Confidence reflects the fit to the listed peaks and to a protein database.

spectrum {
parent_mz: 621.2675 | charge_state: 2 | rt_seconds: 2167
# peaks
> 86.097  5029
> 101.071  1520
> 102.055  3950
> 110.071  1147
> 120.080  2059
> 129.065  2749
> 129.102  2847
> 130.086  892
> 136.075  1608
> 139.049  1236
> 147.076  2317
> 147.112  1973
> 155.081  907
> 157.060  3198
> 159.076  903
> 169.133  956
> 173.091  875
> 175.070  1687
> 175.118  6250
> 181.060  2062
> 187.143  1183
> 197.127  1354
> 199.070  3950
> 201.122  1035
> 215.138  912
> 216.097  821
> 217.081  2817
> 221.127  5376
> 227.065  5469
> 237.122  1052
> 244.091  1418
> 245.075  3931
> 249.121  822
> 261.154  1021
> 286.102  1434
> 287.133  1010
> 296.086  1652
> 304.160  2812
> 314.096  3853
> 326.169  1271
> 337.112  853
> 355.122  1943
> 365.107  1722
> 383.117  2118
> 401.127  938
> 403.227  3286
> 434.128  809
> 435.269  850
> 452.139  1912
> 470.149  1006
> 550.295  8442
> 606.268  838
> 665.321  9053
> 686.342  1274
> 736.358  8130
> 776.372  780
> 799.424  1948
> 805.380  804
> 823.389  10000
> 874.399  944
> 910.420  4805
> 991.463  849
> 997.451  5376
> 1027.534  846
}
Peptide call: EDSSSADFVER (99%)
Monoisotopic mass: 1240.5208 Da
Mass error: -0.3 ppm
Share of listed intensity explained: 58%
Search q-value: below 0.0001
Protein: Sorting nexin-1 (SNX1, A0A671VPE9)
Residues: 516-526
Protein's organism: Sparus aurata
Order not shown by the fragments: E1-D2
Fragment matches:
175.118: y1
304.160: y2
403.227: y3
550.295: y4
665.321: y5
736.358: y6
823.389: y7
910.420: y8
997.451: y9
245.075: b2
287.133: y2-NH3
805.380: y7-H2O
227.065: b2-H2O
314.096: b3-H2O
401.127: b4-H2O
102.055: a1
217.081: a2
147.076: int. SS-CO
157.060: int. SS-H2O
159.076: int. SA
175.070: int. SS
120.080: imm F

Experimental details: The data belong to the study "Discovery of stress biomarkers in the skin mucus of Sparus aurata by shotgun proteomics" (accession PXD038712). Sample source (organism): Sparus aurata. The digest was prepared with trypsin. Measured on Q Exactive.